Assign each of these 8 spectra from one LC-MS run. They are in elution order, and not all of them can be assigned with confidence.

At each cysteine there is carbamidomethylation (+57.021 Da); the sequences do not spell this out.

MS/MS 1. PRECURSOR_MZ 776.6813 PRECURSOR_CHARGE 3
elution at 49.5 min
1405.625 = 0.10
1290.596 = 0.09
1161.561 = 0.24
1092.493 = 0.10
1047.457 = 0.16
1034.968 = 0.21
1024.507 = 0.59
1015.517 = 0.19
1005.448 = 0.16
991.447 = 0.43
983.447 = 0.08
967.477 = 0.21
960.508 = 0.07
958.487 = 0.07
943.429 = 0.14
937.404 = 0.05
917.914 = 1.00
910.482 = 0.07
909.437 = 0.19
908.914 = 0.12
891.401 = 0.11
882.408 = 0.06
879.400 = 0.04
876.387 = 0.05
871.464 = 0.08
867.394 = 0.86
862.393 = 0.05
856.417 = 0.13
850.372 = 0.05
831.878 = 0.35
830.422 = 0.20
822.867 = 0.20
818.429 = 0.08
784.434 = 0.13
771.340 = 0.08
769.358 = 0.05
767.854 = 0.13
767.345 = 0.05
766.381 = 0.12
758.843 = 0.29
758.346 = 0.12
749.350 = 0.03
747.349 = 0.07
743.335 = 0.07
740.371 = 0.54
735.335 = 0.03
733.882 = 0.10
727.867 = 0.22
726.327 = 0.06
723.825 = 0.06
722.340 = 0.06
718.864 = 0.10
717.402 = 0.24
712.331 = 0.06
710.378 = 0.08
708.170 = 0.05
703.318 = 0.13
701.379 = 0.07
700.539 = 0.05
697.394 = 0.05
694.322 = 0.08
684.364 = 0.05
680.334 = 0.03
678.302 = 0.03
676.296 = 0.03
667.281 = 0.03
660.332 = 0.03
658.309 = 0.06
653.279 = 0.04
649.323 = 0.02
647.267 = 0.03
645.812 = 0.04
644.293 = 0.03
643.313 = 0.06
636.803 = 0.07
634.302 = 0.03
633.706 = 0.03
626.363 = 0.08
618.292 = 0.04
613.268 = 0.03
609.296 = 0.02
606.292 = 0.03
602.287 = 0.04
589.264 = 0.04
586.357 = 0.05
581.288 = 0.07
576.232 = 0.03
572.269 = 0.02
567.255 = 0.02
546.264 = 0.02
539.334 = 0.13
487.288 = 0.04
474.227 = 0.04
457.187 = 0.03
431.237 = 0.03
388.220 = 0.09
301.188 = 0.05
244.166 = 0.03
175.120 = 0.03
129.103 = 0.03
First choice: GSGGSFTAEQDEHGHEDVVSGPK as its M+1 isotope - confident
Bond coverage: 18 of 22; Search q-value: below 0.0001; Source protein: Family A protein (TGRH88_065700, A0A7J6JXZ2); Protein positions: 366-388; Precursor neutral mass: 2327.022 Da (M+1 peak)
Peak annotations: y2 (244.166) | y3 (301.188) | y4 (388.220) | y5 (487.288) | y6 (586.357) | y7 (701.379) | y8 (830.422) | y9 (967.477) | y10 (1024.507) | y11 (1161.561) | y11^2 (581.288) | y12 (1290.596) | y12^2 (645.812) | y13 (1405.625) | y13^2 (703.318) | y14^2 (767.345) | y15^2 (831.878) | y16^2 (867.394) | y17^2 (917.914) | y18^2 (991.447) | y19^2 (1034.968) | y1-H2O (129.103) | y7-NH3 (684.364) | y12-H2O^2 (636.803) | y13-H2O^2 (694.322) | y14-H2O^2 (758.346) | y14-NH3^2 (758.843) | y15-H2O^2 (822.867) | y17-H2O^2 (908.914) | b7-H2O (576.232) | b8-H2O (647.267) | y14^2 M+1 (767.854)

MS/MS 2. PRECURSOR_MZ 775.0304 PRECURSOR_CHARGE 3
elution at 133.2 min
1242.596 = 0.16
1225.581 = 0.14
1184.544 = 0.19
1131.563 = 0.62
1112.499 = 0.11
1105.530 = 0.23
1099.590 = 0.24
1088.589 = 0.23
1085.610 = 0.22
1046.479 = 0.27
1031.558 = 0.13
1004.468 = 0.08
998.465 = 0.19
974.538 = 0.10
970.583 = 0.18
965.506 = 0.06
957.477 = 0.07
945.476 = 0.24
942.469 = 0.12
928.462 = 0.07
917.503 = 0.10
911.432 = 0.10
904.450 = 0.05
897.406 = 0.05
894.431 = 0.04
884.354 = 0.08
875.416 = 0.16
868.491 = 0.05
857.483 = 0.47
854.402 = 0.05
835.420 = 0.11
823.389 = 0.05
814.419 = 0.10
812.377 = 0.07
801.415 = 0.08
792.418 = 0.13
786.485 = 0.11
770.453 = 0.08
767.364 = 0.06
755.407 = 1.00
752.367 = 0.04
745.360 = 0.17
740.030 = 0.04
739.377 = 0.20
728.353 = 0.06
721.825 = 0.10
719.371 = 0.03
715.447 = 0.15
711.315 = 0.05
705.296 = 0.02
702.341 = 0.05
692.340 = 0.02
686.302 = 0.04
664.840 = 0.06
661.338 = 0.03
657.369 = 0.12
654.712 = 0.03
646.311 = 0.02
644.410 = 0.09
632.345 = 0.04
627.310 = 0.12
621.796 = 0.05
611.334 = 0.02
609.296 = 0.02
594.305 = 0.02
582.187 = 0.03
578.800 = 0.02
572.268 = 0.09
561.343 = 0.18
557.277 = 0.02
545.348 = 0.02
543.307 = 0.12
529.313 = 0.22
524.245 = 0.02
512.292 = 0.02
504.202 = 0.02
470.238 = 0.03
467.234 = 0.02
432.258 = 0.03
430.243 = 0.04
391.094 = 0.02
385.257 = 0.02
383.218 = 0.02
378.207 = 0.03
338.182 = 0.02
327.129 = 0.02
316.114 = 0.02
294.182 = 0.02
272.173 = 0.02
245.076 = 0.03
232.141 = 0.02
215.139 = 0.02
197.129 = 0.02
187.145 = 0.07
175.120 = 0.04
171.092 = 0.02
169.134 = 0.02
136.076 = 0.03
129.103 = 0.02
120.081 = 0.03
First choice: TIQDLM[Oxidation]QACDDFIPEPERK as its M+1 isotope - tentative
Precursor neutral mass: 2322.069 Da (M+1 peak)
Peak annotations: y3 (432.258) | y4 (529.313) | y6 (755.407) | y6^2 (378.207) | y7 (868.491) | b2 (215.139) | y1-H2O (129.103) | b2-H2O (197.129) | a2 (187.145) | immonium F (120.081)

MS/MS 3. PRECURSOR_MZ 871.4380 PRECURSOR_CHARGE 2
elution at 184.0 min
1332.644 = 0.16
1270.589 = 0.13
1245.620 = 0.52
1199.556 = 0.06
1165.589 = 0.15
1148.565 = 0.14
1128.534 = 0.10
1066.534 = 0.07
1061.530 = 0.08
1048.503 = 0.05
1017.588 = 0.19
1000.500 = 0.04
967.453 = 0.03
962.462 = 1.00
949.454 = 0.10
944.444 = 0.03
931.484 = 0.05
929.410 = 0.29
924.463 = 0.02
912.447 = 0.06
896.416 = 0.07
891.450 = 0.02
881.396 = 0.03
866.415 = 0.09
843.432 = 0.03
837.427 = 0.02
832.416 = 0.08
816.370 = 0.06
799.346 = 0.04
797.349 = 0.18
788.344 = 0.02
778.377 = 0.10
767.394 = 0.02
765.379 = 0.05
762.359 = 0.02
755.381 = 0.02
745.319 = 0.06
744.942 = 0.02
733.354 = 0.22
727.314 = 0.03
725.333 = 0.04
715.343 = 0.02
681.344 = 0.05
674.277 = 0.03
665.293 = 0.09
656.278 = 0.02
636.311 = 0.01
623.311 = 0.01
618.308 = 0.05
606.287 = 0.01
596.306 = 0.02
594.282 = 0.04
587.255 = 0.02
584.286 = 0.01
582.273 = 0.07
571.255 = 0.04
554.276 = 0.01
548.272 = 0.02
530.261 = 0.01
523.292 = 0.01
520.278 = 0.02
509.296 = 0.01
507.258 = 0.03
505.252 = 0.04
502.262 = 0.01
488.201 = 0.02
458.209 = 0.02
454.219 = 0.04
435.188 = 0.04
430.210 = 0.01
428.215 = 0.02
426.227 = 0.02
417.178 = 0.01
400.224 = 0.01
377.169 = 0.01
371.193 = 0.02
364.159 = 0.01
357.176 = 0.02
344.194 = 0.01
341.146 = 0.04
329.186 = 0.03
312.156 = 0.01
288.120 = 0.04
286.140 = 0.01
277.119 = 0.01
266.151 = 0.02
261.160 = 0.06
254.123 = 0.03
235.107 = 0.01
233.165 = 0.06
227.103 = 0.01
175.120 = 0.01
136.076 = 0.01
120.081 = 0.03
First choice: LFFSPSVPSLCSEAAK as its M+2 isotope - confident
Bond coverage: 8 of 15; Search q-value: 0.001; Source protein: Uncharacterized protein (BN1205_067710, V4ZBH1); Protein positions: 2191-2206; Precursor neutral mass: 1740.861 Da (M+2 peak)
Peak annotations: y6 (665.293) | y7 (778.377) | y9 (962.462) | y10 (1061.530) | y11 (1148.565) | y12 (1245.620) | y12^2 (623.311) | y13 (1332.644) | b2 (261.160) | y4-H2O (400.224) | y9-H2O (944.444) | a2 (233.165) | FS internal (235.107) | SEA internal (288.120) | SPSV internal (371.193) | PSLC internal (458.209) | immonium F (120.081)

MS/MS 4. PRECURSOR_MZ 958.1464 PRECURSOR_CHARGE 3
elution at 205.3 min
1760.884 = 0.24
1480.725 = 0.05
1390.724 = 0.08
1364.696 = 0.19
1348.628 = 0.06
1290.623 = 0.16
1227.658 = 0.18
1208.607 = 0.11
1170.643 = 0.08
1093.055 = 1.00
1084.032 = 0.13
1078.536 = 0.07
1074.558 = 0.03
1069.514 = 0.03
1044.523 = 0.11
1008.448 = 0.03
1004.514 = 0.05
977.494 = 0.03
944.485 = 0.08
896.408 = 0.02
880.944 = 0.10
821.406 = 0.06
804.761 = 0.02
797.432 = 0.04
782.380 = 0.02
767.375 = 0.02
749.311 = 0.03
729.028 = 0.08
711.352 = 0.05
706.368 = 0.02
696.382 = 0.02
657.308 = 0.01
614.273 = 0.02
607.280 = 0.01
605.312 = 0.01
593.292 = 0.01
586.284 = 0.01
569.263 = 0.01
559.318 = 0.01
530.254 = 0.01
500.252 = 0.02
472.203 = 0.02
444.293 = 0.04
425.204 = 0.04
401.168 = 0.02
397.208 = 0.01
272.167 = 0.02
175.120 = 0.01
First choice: AAAPSSEAPPTEPALDGVTYFTHDGVLR as its M+3 isotope - fairly confident
Bond coverage: 12 of 27; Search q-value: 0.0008; Precursor neutral mass: 2871.417 Da (M+3 peak)
Peak annotations: y1 (175.120) | y4 (444.293) | y5 (559.318) | y6 (696.382) | y7 (797.432) | y8 (944.485) | y10 (1208.607) | y12 (1364.696) | y16 (1760.884) | y16^2 (880.944) | y19^2 (1044.523) | y20^2 (1093.055) | b7 (614.273) | b9 (782.380) | y11-NH3 (1290.623) | y20-H2O^2 (1084.032) | a7 (586.284) | PALD internal (397.208) | PSSE internal (401.168) | PPTE internal (425.204) | PSSEA internal (472.203) | PPTEPA internal (593.292)

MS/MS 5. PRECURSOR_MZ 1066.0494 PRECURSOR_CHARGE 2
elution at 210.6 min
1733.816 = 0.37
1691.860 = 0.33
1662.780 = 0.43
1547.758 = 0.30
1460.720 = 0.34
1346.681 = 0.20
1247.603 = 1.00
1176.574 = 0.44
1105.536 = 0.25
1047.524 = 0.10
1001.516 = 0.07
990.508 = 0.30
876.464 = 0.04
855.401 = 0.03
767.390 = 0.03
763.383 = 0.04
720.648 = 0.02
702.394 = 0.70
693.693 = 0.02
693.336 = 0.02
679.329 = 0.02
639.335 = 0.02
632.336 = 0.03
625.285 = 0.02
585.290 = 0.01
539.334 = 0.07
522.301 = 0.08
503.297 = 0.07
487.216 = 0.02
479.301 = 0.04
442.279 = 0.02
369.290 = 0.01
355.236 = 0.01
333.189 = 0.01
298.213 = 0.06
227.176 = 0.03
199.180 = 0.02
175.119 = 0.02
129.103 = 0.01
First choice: ILAVADSNVAADNLMEGLSAR as its M+1 isotope - confident
Bond coverage: 17 of 20; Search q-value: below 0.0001; Precursor neutral mass: 2130.084 Da (M+1 peak)
Peak annotations: y1 (175.119) | y3 (333.189) | y5 (503.297) | y6 (632.336) | y7 (763.383) | y8 (876.464) | y9 (990.508) | y10 (1105.536) | y11 (1176.574) | y12 (1247.603) | y13 (1346.681) | y14 (1460.720) | y15 (1547.758) | y16 (1662.780) | y17 (1733.816) | b2 (227.176) | b3 (298.213) | b8-NH3 (767.390) | a2 (199.180) | LAVA internal (355.236)

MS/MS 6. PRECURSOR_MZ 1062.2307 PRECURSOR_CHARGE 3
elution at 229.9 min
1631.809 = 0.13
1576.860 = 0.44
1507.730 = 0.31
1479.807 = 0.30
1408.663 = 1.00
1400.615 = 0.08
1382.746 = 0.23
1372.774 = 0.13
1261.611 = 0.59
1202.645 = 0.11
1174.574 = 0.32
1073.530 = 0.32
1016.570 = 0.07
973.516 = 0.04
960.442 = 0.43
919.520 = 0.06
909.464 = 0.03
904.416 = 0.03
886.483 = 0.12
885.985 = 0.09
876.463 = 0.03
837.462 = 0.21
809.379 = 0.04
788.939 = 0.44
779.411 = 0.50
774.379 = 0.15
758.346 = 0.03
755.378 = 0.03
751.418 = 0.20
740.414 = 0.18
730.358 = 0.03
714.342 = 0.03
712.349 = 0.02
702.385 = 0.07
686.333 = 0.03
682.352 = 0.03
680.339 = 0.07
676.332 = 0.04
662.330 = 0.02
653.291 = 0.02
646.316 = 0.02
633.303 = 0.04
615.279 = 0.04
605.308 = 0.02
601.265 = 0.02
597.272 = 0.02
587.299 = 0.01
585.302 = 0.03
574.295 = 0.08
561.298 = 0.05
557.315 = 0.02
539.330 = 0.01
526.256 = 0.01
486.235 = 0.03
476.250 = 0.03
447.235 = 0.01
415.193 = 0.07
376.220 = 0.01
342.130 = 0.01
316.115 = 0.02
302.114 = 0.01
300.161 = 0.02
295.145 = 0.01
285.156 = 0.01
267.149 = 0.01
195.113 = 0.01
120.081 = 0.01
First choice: AAFGASQPPPPSFGVPPPPPVGGVALLDGQTQK as its M+3 isotope - fairly confident
Bond coverage: 11 of 32; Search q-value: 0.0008; Source protein: Tyrosine specific protein phosphatases domain-containing protein (BN1205_107210, B9QM93); Protein positions: 198-230; Precursor neutral mass: 3183.670 Da (M+3 peak)
Peak annotations: y3 (376.220) | y5 (561.298) | y6 (676.332) | y9 (973.516) | y14 (1382.746) | y15 (1479.807) | y15^2 (740.414) | y16 (1576.860) | y16^2 (788.939) | y17^2 (837.462) | y18^2 (885.985) | b7 (633.303) | b8 (730.358) | y12-NH3^2 (585.302) | b7-H2O (615.279) | b8-H2O (712.349) | b9-H2O (809.379) | GGVA internal (285.156) | GQTQ internal (415.193) | PPPPS internal (476.250) | PPSFG internal (486.235) | immonium F (120.081) | y18^2 M+1 (886.483)

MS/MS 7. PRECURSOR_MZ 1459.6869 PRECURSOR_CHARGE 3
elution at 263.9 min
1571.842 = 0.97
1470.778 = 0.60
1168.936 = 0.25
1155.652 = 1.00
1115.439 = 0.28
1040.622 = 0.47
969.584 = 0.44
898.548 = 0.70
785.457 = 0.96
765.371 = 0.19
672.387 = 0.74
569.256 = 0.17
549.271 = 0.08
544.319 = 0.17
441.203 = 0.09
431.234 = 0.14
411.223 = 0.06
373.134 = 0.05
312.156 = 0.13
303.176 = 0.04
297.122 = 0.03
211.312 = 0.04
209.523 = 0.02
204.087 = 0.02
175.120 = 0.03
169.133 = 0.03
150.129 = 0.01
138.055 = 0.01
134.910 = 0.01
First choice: EANEPSTEEQSGVYPVDEQPVDVSSETSDLDAALLQLQQR as its M+3 isotope - leaning; or EANEPSTEEQSGVYPVDEQ[Deamidated]PVDVSSETSDLDAALLQLQQR as its M+2 isotope - doubtful
Deamidation and a 13C precursor both add about 1 Da.
Source protein: Putative transmembrane protein (BN1205_096980, B6K8Y3); Protein positions: 138-177; Precursor neutral mass: 4376.039 Da (M+3 peak)
Peak annotations, taking the likeliest candidate: y1 (175.120) | y2 (303.176) | y3 (431.234) | y4 (544.319) | y5 (672.387) | y6 (785.457) | y7 (898.548) | y8 (969.584) | y9 (1040.622) | y10 (1155.652) | y13 (1470.778) | y14 (1571.842) | b10 (1115.439) | b3-H2O (297.122) | PVD internal (312.156) | DEQ internal (373.134) | PVDV internal (411.223) | PVDEQ internal (569.256)

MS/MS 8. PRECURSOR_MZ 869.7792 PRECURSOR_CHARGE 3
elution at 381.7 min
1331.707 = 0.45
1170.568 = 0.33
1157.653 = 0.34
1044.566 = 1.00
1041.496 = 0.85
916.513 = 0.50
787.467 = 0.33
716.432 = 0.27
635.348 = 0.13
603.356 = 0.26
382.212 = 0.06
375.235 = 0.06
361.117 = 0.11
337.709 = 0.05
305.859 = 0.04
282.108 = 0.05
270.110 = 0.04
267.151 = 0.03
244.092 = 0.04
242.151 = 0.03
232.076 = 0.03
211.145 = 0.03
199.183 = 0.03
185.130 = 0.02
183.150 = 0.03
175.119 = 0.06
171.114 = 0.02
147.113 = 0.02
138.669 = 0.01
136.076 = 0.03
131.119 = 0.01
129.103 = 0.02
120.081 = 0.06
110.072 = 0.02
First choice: ACEVLFGAADGAISSIQEAIVESIR as its M+1 isotope - fairly confident
Bond coverage: 10 of 24; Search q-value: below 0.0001; Source protein: Actin, putative (BN1205_052080, B9QH71); Protein positions: 321-345; Precursor neutral mass: 2606.316 Da (M+1 peak)
Peak annotations: y1 (175.119) | y3 (375.235) | y6 (716.432) | y7 (787.467) | y8 (916.513) | y9 (1044.566) | y10 (1157.653) | y12 (1331.707) | b2 (232.076) | b3 (361.117) | AI internal (185.130) | IQ internal (242.151) | ADG internal (244.092) | immonium F (120.081)

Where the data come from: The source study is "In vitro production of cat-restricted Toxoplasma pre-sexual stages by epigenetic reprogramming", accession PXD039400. The study covers Homo sapiens and Toxoplasma gondii RH. The study tests whether the transcription factors AP2XII-1 and AP2XI-2 repress merozoite genes in Toxoplasma tachyzoites. Human fibroblasts were infected with an RH strain in which both factors carry auxin-inducible degrons. The cells were treated with indole-3-acetic acid for 24, 32 or 48 h or mock-treated, and whole-proteome changes were measured in three biological replicates per condition. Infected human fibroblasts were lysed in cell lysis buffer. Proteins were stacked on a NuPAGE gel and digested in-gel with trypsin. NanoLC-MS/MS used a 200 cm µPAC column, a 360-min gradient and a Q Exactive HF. Recorded for this sample: strain: RH AP2XII-1 mAID / AP2XI-2 mAID; material: infected human foreskin fibroblast cells; genotype: AP2XII-1 and AP2XI-2 conditional double knockdown (auxin-inducible degron); treatment: indole-3-acetic acid (AP2 depletion); time: 48 h; medium: DMEM with 10% fetal bovine serum. The peptides come from proteins digested with trypsin. Analysis was carried out on Q Exactive HF.